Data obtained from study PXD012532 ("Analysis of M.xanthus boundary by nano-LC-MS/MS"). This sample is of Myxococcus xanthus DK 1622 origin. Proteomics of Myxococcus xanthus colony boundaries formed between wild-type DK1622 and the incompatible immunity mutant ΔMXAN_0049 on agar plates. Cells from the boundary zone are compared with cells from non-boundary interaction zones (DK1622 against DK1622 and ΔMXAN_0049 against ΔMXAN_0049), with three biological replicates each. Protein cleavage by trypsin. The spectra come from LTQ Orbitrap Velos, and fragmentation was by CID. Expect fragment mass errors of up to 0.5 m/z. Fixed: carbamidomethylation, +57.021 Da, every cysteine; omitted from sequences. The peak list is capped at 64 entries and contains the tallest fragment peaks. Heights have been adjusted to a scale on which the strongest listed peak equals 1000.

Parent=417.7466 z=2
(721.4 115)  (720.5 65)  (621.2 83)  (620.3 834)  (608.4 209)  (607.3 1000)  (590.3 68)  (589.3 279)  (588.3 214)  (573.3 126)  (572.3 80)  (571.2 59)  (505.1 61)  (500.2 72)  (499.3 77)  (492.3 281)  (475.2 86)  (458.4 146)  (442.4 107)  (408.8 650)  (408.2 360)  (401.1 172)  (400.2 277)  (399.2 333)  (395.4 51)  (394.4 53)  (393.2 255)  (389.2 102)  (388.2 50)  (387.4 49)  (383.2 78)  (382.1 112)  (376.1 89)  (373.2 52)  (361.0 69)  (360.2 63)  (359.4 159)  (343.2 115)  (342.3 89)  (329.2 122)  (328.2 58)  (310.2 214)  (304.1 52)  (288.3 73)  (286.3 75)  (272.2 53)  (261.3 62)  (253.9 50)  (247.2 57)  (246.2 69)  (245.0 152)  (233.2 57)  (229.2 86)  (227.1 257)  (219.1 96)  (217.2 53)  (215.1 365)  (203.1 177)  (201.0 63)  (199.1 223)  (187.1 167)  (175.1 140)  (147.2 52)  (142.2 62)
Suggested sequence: LTGAVFAR (99%)
Modified residues: none; Formula: C38H63N11O10; Calculated mass: 833.4759 Da; Share of listed intensity explained: 37%; Backbone bonds with an ion: 7 of 7; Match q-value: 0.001; Protein: L-glutamate gamma-semialdehyde dehydrogenase (pruA, Q1CZZ5); Location: 458-465; Protein's organism: Myxococcus xanthus; Measured neutral mass: 833.479 Da
Ion assignments:
(721.4 115)[y7]  (720.5 65)[unassigned]  (621.2 83)[y6+i]  (620.3 834)[y6]  (608.4 209)[unassigned]  (607.3 1000)[unassigned]  (590.3 68)[b6+i]  (589.3 279)[b6]  (588.3 214)[unassigned]  (573.3 126)[unassigned]  (572.3 80)[unassigned]  (571.2 59)[b6-H2O]  (505.1 61)[unassigned]  (500.2 72)[unassigned]  (499.3 77)[unassigned]  (492.3 281)[y4]  (475.2 86)[y4-NH3]  (458.4 146)[unassigned]  (442.4 107)[b5]  (408.8 650)[parent-H2O²⁺]  (408.2 360)[unassigned]  (401.1 172)[unassigned]  (400.2 277)[unassigned]  (399.2 333)[unassigned]  (395.4 51)[unassigned]  (394.4 53)[unassigned]  (393.2 255)[y3]  (389.2 102)[unassigned]  (388.2 50)[unassigned]  (387.4 49)[unassigned]  (383.2 78)[unassigned]  (382.1 112)[unassigned]  (376.1 89)[unassigned]  (373.2 52)[unassigned]  (361.0 69)[unassigned]  (360.2 63)[unassigned]  (359.4 159)[unassigned]  (343.2 115)[b4]  (342.3 89)[unassigned]  (329.2 122)[unassigned]  (328.2 58)[unassigned]  (310.2 214)[unassigned]  (304.1 52)[unassigned]  (288.3 73)[unassigned]  (286.3 75)[unassigned]  (272.2 53)[b3]  (261.3 62)[unassigned]  (253.9 50)[unassigned]  (247.2 57)[unassigned]  (246.2 69)[unassigned]  (245.0 152)[unassigned]  (233.2 57)[unassigned]  (229.2 86)[unassigned]  (227.1 257)[unassigned]  (219.1 96)[unassigned]  (217.2 53)[unassigned]  (215.1 365)[b2]  (203.1 177)[unassigned]  (201.0 63)[unassigned]  (199.1 223)[unassigned]  (187.1 167)[a2]  (175.1 140)[y1]  (147.2 52)[unassigned]  (142.2 62)[unassigned]